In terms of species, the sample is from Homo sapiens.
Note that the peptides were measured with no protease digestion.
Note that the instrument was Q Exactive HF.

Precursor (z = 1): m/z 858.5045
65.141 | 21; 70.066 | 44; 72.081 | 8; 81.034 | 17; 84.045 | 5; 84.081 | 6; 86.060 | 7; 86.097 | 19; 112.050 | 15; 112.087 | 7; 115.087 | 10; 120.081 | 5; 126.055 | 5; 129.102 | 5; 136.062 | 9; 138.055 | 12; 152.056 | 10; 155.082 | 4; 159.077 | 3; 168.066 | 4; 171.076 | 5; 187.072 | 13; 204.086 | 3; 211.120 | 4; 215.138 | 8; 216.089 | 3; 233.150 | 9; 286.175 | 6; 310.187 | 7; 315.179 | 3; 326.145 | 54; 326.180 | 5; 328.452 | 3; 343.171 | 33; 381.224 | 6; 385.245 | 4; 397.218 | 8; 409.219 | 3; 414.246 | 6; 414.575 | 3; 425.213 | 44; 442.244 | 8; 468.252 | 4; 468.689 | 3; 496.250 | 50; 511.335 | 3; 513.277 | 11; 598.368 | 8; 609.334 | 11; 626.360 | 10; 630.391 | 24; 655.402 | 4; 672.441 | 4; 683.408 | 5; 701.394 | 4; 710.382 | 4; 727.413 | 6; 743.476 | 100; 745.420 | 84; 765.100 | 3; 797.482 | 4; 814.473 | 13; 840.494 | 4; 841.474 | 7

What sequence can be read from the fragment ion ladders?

For precursor m/z 858.5045 and charge 1+: neutral mass 857.497 Da.

y ladder (C-terminus first), start = water + proton (19.018):
y2 233.150: +214.132 = tentatively L/I + T, order unknown
y ion 672.441: +439.291 = residues left unassigned
y ion 743.476: +71.035 = A
Whole peptide (MH+) minus the last y ion: 115.03 = D

b ladder as read from the N-terminus, with a proton (1.007) as the base:
b ion 187.072: +186.065 = tentatively W, or A + D, or E + G, order unknown
b ion 343.171: +156.099 = R
b ion 442.244: +99.073 = V
b ion 513.277: +71.033 = A
b ion 626.360: +113.083 = L/I
b ion 727.413: +101.053 = T
The gap from the last b ion to the whole peptide (MH+, less water) is 113.08, which corresponds to L/I

Match: DARVAITI, calculated mass 857.497 Da. The ladders do not distinguish L from I.

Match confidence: confident
Annotation: 72.081 = immonium V, 86.097 = immonium L/I, 112.087 = immonium R-NH3, 159.077 = a2, 187.072 = b2, 215.138 = y2-H2O, 233.150 = y2, 286.175 = int. AIT, 315.179 = a3, 343.171 = b3, 385.245 = int. VAIT, 414.246 = a4, 425.213 = b4-NH3, 442.244 = b4, 496.250 = b5-NH3, 513.277 = b5, 598.368 = a6, 609.334 = b6-NH3, 626.360 = b6, 655.402 = y6-NH3, 672.441 = y6, 710.382 = b7-NH3, 727.413 = b7, 743.476 = y7, 840.494 = parent-H2O, 841.474 = parent-NH3